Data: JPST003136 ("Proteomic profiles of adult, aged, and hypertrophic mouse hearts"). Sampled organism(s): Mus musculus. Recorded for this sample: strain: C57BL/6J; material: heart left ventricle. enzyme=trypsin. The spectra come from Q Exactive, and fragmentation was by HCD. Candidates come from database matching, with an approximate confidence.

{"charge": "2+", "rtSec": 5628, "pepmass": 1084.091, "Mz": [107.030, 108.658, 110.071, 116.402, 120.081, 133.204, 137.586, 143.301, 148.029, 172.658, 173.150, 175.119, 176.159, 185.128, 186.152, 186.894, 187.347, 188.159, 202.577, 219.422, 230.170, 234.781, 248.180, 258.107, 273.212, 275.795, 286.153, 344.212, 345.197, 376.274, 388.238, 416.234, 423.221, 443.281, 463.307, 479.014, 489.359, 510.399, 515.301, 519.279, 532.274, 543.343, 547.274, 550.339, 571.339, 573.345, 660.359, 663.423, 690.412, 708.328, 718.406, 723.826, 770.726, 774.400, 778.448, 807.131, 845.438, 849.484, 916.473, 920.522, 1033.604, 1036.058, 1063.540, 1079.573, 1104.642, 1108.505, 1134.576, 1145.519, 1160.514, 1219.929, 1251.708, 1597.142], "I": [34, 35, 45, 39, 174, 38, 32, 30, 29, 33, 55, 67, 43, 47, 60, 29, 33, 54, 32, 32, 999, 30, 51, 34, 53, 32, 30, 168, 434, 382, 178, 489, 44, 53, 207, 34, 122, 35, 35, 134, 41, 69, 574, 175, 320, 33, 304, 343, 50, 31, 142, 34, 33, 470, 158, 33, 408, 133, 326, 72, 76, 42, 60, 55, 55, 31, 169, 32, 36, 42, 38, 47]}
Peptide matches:
1. [TMT6plex]-DAMLNAAFALAADISSK[TMT6plex], 0.90
Modified residues: a TMT 6/10/11-plex tag on the N-terminus and a TMT 6/10/11-plex tag on K17; Chemical formula: C90[13C]8H161N21[15N]2O29S; Theoretical neutral mass: 2166.1760 Da; Intensity explained: 72%; Bond coverage: 16 of 16; Source protein: Delta(3,5)-Delta(2,4)-dienoyl-CoA isomerase, mitochondrial (Ech1, O35459); Precursor neutral mass: 2166.167 Da
Labelled peaks:
376.274	y1
463.307	y2
550.339	y3
663.423	y4
778.448	y5
849.484	y6
920.522	y7
1033.604	y8
1104.642	y9
1251.708	y10
345.197	b1
416.234	b2
547.274	b3
660.359	b4
774.400	b5
845.438	b6
916.473	b7
1063.540	b8
1134.576	b9
388.238	a2
519.279	a3
185.128	internal AL
258.107	internal AAD
120.081	immonium F
230.170	tag ion